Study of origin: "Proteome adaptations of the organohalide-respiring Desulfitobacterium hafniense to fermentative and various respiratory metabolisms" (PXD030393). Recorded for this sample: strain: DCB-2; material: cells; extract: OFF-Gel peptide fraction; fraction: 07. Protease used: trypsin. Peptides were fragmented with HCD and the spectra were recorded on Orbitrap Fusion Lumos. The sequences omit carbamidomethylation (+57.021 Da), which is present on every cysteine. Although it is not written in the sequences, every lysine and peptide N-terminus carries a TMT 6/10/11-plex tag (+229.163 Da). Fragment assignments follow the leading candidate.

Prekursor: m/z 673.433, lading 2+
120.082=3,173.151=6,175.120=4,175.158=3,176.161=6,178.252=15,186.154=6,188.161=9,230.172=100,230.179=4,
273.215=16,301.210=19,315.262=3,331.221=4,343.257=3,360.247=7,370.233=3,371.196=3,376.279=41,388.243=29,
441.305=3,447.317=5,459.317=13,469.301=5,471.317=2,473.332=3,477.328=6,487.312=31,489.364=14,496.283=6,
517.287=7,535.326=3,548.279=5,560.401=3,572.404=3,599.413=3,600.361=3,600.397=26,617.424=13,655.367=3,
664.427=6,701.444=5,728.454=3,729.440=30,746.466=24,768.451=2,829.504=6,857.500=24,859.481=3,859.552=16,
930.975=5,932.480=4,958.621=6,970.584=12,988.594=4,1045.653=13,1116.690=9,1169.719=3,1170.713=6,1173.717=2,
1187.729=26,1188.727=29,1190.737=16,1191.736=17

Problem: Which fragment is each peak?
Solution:
| m/z | ion |
|---|---|
| 230.172 | cleaved tag |
| 273.215 | a(1) |
| 301.210 | b(1) |
| 360.247 | a(2) |
| 370.233 | b(2)-H2O |
| 371.196 | internal-LEQ |
| 376.279 | y(1) |
| 388.243 | b(2) |
| 459.317 | a(3) |
| 469.301 | b(3)-H2O |
| 487.312 | b(3) |
| 489.364 | y(2) |
| 572.404 | a(4) |
| 599.413 | y(3)-H2O |
| 600.397 | b(4) |
| 617.424 | y(3) |
| 664.427 | p-H2O^2 |
| 701.444 | a(5) |
| 728.454 | y(4)-H2O |
| 729.440 | b(5) |
| 746.466 | y(4) |
| 829.504 | a(6) |
| 857.500 | b(6) |
| 859.552 | y(5) |
| 958.621 | y(6) |
| 970.584 | b(7) |
| 1045.653 | y(7) |

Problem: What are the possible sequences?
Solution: ASVLEQLK
Match confidence: near certain
Alternative assignments: nothing close

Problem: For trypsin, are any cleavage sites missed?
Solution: Missed sites: 0.

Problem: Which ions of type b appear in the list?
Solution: b1, b2, b3, b4, b5, b6 and b7.